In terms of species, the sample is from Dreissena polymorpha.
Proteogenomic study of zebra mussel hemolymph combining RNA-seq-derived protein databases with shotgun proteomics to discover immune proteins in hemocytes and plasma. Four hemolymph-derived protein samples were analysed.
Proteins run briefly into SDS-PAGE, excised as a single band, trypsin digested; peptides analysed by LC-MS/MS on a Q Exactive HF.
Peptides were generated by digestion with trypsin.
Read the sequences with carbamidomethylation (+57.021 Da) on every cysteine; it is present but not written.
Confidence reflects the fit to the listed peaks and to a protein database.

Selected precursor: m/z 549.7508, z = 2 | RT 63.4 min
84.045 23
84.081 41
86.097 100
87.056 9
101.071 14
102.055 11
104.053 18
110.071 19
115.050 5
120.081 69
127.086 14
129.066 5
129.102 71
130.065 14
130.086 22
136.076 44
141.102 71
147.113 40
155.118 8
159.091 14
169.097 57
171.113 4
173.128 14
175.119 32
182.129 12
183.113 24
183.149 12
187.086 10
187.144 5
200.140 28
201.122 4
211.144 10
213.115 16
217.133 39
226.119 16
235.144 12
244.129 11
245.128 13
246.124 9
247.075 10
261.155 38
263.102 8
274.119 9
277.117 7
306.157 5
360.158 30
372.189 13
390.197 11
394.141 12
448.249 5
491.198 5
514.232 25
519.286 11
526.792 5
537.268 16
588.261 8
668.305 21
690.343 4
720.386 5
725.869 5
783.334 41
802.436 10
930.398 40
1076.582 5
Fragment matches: y1+ +K 147.113, y2+ +N 261.155, y3+ +E 390.197, y4+ +F 537.268, y5+ +M 668.305, y6+ +D 783.334, y7+ +F 930.398, y8++ +P 514.232, b2+ +AP 169.097, y1-H2O+ 129.102, y1-NH3+ 130.086, y2-NH3+ 244.129, y3-H2O+ 372.189, a2+ 141.102, int. PFD 360.158, int. FDM 394.141, int. PFDM 491.198, E-H2O immonium 84.045, K-NH3 immonium 84.081, N immonium 87.056, E immonium 102.055, M immonium 104.053, F immonium 120.081
Best match: APFDMFENK
Match probability: 99%
Monoisotopic mass: 1097.4852 Da | Mass error: +1.7 ppm | Bonds covered: 8 of 8 | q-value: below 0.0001 | Protein: Histidine kinase/HSP90-like ATPase domain-containing protein (DPMN_094843, A0A9D4L5F0) | Species: Dreissena polymorpha | Residues whose order the peaks leave open: none